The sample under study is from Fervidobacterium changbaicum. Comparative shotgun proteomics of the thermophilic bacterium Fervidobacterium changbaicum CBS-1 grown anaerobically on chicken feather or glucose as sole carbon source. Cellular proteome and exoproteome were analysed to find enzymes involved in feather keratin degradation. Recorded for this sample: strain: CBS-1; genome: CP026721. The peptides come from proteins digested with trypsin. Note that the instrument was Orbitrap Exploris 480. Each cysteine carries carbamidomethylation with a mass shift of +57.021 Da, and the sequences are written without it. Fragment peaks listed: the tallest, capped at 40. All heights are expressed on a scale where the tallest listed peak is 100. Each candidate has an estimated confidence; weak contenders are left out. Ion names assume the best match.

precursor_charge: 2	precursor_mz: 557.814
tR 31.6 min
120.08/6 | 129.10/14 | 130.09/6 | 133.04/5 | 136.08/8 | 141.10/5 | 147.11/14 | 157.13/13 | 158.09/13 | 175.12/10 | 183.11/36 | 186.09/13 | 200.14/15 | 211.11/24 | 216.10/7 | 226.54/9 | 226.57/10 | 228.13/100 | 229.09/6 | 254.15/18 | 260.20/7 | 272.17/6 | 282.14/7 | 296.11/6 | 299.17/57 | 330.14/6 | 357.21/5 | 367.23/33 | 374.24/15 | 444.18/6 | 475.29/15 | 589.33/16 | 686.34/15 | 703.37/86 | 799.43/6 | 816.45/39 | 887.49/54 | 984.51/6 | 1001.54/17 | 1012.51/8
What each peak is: y1-H2O at 129.10; y1-NH3 at 130.09; y1 at 147.11; int. NA-CO at 158.09; int. NA at 186.09; a2 at 200.14; b2-NH3 at 211.11; int. NT at 216.10; b2 at 228.13; int. NN at 229.09; y2 at 260.20; b3-NH3 at 282.14; b3 at 299.17; int. NNT at 330.14; y3-NH3 at 357.21; y3 at 374.24; int. NNTN at 444.18; y4 at 475.29; y5 at 589.33; y6-NH3 at 686.34; y6 at 703.37; y7-NH3 at 799.43; y7 at 816.45; y8 at 887.49; y9-NH3 at 984.51; y9 at 1001.54
ID: LNAINNTNLK (confidence 99%)
Modifications: none; Elemental formula: C47H83N15O16; Monoisotopic mass: 1113.6142 Da; Cleavages seen: 9 of 9; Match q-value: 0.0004; Source protein: Transketolase (CBS1_07350, A0AAE5XBJ7); Protein positions: 398-407; Neutral mass: 1113.613 Da; Stretches of unproven order: none